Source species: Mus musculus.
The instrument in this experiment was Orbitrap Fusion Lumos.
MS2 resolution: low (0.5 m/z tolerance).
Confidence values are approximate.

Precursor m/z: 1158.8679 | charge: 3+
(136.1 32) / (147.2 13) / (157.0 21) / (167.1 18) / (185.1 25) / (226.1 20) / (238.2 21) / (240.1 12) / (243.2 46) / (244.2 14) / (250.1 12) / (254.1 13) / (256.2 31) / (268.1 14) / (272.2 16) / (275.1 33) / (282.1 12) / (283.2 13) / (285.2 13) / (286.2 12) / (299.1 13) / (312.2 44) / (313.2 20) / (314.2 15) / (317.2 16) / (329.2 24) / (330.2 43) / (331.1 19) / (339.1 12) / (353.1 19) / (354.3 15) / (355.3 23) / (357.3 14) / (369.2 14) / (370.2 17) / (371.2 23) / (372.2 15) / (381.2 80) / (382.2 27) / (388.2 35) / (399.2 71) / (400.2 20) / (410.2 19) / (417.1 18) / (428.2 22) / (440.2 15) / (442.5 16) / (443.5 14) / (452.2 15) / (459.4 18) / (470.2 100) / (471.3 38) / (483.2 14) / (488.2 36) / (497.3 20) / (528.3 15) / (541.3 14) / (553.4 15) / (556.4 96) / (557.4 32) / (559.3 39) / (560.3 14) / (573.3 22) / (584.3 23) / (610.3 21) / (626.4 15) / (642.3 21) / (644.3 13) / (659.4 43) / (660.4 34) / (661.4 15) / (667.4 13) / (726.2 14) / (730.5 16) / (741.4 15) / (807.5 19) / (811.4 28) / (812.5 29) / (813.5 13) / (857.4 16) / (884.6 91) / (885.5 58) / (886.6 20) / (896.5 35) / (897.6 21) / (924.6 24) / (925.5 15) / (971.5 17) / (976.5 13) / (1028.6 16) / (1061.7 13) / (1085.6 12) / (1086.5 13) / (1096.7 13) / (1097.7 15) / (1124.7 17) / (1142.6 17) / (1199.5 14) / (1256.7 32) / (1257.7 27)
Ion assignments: 470.2 -> b5-H2O, 556.4 -> y6, 884.6 -> y10, 885.5 -> y10 M+1, 243.2 -> b2, 312.2 -> b3-H2O, 330.2 -> b3, 659.4 -> y7, 559.3 -> b6, 471.3 -> b5-H2O M+1, 488.2 -> b5, 388.2 -> y4, 275.1 -> y3, 557.4 -> y6 M+1, 1256.7 -> y16, 1257.7 -> y16 M+1, 642.3 -> b7-H2O or y7-NH3, 459.4 -> y5, 417.1 -> b4, 1142.6 -> y14, 971.5 -> y11, 1028.6 -> y12, 857.4 -> b9-H2O, 730.5 -> y8, 560.3 -> b6 M+1, 541.3 -> b6-H2O, 147.2 -> y1, 1085.6 -> y13
Possible peptides: {"[+42.0106]-AESSAATQSPSVSSSSSGAEPSALGGGGGSPGACPALGAK": 0.99}
Monoisotopic mass: 3473.5852 Da | Intensity explained: 41% | Bonds covered: 18 of 39 | From protein: Reticulon-3 (Rtn3, Q9ES97) | Organism: Mus musculus | Observed mass: 3473.582 Da | Order taken from the database: A1-E2, T7-L24, P31-G32, G38-A39